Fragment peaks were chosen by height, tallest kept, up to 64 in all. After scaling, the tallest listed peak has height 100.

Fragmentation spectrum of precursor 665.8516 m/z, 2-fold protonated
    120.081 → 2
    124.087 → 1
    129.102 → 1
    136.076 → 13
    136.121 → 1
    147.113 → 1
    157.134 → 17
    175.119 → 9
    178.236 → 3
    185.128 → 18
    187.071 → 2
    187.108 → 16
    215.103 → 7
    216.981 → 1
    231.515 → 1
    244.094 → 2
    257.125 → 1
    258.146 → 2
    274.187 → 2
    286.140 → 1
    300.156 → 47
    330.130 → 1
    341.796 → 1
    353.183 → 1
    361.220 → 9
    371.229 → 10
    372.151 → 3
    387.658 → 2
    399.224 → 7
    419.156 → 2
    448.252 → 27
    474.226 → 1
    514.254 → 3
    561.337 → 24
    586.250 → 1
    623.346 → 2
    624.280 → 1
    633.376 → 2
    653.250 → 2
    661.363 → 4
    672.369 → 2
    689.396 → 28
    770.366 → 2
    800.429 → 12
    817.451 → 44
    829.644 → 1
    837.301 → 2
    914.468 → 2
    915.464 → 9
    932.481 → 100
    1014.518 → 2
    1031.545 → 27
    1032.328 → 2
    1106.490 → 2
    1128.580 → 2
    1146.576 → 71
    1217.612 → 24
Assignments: y(1)+ = 175.119, y(2)+ = 274.187, y(3)+ = 361.220, y(4)+ = 448.252, y(5)+ = 561.337, y(6)+ = 689.396, y(7)+ = 817.451, y(8)+ = 932.481, y(9)+ = 1031.545, y(10)+ = 1146.576, y(11)+ = 1217.612, b(2)+ = 185.128, b(3)+ = 300.156, b(4)+ = 399.224, b(5)+ = 514.254, b(7)+ = 770.366, y(6)-NH3+ = 672.369, y(7)-NH3+ = 800.429, y(8)-H2O+ = 914.468, y(9)-NH3+ = 1014.518, a(2)+ = 157.134, a(4)+ = 371.229, internal AD = 187.071, internal SV = 187.108, internal DV = 215.103, internal DQ = 244.094, internal QQ = 257.125, internal ADV = 286.140, internal DVD = 330.130, internal DQQ = 372.151
Possible sequences:
#1 LADVDQQLSSVR (confidence 0.99)
Molecular formula: C55H95N17O21 | Precursor error: -0.1 ppm | Protein match: TATA element modulatory factor (LOC113498367, A0A7E5W0R4)

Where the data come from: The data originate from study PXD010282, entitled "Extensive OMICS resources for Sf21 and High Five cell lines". The study covers Spodoptera frugiperda and Trichoplusia ni. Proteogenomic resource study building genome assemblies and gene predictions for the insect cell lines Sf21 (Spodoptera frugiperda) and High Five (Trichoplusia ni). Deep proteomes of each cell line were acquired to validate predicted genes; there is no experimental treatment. The digestion used trypsin. Fragments with a clear isotope pattern were recalculated as singly charged ions.